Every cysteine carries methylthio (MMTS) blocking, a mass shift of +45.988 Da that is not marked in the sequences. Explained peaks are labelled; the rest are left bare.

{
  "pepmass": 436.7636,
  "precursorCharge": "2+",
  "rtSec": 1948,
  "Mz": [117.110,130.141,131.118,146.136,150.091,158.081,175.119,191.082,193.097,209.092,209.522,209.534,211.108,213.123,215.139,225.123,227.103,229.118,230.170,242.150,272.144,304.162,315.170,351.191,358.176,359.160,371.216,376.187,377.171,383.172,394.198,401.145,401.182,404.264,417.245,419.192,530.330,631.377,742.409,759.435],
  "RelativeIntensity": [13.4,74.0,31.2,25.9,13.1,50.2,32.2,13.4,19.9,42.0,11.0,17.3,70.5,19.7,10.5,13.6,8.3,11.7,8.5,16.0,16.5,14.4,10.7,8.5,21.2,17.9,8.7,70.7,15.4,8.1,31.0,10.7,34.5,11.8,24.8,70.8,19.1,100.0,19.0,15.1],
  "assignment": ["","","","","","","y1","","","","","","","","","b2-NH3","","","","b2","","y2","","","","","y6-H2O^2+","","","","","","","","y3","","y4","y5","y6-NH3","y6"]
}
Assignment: IQTLLER
Conf.: 99%
Runners-up: none found
Modifications: none
Monoisotopic mass: 871.5127 Da
Protein: Tetratricopeptide repeat protein 21B (TTC21B, Q7Z4L5)
Taxon: Homo sapiens
Residues whose order the peaks leave open: none

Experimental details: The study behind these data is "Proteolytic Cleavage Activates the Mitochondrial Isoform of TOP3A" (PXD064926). Taxon: Homo sapiens. The study asks how the mitochondrial isoform of human TOP3A is processed. C-terminally tagged TOP3A was induced in Flp-In T-REx 293 cells, and the C-terminal cleavage fragment was pulled down from mitochondria. Its N-termini were labelled with TMT and identified by LC-MS/MS to map the cleavage site. Sample details: strain: Flp-In T-REx 293; material: mitochondria; genotype: inducible expression of C-terminally tagged wild type TOP3A; time: 2 days induction; extract: affinity pulldown of TOP3A C-terminal cleavage fragment; method: N-terminal TMT labelling, semi-tryptic, Q Exactive HF. Enzyme: trypsin. For these spectra the fragmentation method was HCD.